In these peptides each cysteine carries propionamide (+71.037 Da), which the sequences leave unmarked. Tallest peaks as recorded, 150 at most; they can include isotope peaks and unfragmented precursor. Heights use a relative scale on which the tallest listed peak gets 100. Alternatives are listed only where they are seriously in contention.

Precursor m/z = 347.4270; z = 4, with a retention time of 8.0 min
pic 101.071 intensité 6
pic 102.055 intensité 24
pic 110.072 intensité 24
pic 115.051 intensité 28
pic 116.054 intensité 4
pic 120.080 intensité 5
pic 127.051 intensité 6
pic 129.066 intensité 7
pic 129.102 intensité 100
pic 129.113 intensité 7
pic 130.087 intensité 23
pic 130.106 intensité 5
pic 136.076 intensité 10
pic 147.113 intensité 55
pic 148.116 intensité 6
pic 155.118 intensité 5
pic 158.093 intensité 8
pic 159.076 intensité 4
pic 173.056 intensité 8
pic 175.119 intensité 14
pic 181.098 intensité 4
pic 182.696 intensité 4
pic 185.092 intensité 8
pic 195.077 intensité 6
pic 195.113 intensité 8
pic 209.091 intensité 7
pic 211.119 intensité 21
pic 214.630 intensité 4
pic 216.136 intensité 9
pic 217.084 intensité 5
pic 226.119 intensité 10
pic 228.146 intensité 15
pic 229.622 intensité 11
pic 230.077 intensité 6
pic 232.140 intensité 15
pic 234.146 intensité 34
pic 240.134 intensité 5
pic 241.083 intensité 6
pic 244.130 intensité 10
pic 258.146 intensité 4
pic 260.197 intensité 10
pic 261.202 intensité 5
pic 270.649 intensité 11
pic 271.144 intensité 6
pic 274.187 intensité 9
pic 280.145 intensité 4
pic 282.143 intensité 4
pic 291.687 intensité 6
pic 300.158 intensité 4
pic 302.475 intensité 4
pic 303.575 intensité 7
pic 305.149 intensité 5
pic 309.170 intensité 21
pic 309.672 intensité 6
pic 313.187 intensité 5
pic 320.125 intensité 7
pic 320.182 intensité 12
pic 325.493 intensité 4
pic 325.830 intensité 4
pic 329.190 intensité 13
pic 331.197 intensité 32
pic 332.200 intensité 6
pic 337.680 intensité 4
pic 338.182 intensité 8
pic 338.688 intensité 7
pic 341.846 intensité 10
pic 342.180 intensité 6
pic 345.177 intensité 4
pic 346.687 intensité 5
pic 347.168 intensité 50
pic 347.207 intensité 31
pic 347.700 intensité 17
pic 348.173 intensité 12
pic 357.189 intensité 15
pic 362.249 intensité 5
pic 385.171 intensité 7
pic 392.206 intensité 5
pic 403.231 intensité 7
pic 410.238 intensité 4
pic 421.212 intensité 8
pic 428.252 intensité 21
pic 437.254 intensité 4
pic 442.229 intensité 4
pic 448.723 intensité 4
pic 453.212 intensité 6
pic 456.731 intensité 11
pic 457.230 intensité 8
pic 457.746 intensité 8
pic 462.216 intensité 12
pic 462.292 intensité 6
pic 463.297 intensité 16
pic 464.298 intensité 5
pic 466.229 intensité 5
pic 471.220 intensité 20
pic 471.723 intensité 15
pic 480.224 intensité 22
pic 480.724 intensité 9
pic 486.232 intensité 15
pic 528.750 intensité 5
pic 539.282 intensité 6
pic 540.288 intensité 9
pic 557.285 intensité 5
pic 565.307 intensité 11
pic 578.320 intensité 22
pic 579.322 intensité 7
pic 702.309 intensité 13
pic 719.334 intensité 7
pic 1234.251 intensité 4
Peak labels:
147.113,y1
234.146,y2
331.197,y3
428.252,y4
214.630,y4^2
228.146,b2
357.189,b3
486.232,b4
702.309,b6
480.224,b8^2
528.750,b9^2
129.102,y1-H2O
130.087,y1-NH3
216.136,y2-H2O
313.187,y3-H2O
410.238,y4-H2O
539.282,y5-H2O
442.229,y8-H2O^2
211.119,b2-NH3
471.220,b8-H2O^2
329.190,a3
282.143,int PPS
345.177,int TDK
102.055,Imm-E
129.113,Imm-R
130.106,y1-H2O M+1
148.116,y1 M+1
332.200,y3 M+1
471.723,b8-H2O^2 M+1
480.724,b8^2 M+1
Proposed peptide: AREETDKEPPSK
Estimated confidence: near certain
Modified residues: none
Molecular formula: C57H95N17O23
Monoisotopic mass: 1385.6787 Da
Share of listed intensity explained: 43%
Backbone bonds with an ion: 8 of 11
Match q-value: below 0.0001
Species: Bos taurus
Neutral mass: 1385.679 Da

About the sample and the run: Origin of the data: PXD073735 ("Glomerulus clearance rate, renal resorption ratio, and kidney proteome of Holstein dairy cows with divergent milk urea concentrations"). Sample from Bos taurus. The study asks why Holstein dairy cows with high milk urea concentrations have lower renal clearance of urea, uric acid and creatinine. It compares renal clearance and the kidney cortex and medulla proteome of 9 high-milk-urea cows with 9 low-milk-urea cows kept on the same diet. Sample details: strain: German Holstein; material: kidney cortex and medulla; medium: total mixed ration, 15% crude protein. Enzymatic digestion was performed using trypsin. The measurements were made on Q Exactive HF.